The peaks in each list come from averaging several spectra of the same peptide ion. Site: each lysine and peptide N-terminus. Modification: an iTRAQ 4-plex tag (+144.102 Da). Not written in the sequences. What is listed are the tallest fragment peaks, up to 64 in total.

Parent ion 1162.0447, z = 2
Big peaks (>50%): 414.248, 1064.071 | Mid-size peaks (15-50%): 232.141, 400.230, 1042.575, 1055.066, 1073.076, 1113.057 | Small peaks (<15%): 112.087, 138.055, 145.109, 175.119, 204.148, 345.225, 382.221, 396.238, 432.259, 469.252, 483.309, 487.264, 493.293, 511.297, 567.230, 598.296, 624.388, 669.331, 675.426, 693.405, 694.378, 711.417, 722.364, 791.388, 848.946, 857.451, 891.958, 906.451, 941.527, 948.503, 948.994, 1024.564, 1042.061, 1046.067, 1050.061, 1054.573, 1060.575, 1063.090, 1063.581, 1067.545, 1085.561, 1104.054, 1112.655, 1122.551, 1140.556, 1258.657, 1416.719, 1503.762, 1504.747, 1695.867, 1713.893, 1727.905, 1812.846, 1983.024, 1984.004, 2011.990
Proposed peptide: SLS(ph)PLSGTTDTKAES(ph)PAGR
Probability correct: 98%
Modifications: phosphorylation on S3 and phosphorylation on S15; Molecular formula: C85[13C]6H157N25[15N]2O39P2; Theoretical neutral mass: 2322.0749 Da; Intensity explained: 53%; Cleavages seen: 8 of 18; Source protein: Apoptotic chromatin condensation inducer in the nucleus (Acin1, Q9JIX8); Residues the ladder does not order: P4-L5, S6-D10, T11-E14, P16-G18
Peak annotations: 112.087 -> imm R-NH3; 145.109 -> tag ion; 175.119 -> y1+; 204.148 -> a1+; 232.141 -> b1+; 345.225 -> b2+; 382.221 -> y4-H2O+; 400.230 -> y4+; 414.248 -> b3-H3PO4+; 469.252 -> y5-H3PO4+; 511.297 -> b4-H3PO4+; 567.230 -> y5+; 598.296 -> y6-H3PO4+; 624.388 -> b5-H3PO4+; 669.331 -> y7-H3PO4+; 711.417 -> b6-H3PO4+; 722.364 -> b5+; 791.388 -> b6-H2O+; 857.451 -> y16-H3PO4++; 906.451 -> y16++; 941.527 -> y8-H3PO4+; 1042.575 -> y9-H3PO4+; 1085.561 -> b10-H3PO4+; 1113.057 -> parent-H3PO4++; 1122.551 -> y9-H2O+; 1140.556 -> y9+; 1258.657 -> y11-H3PO4+; 1416.719 -> y13-H3PO4+; 1503.762 -> y14-H3PO4+; 1504.747 -> y14-H3PO4+ 13C; 1713.893 -> y16-H3PO4+

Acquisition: The sample was obtained from Mus musculus. Acquired with HCD fragmentation.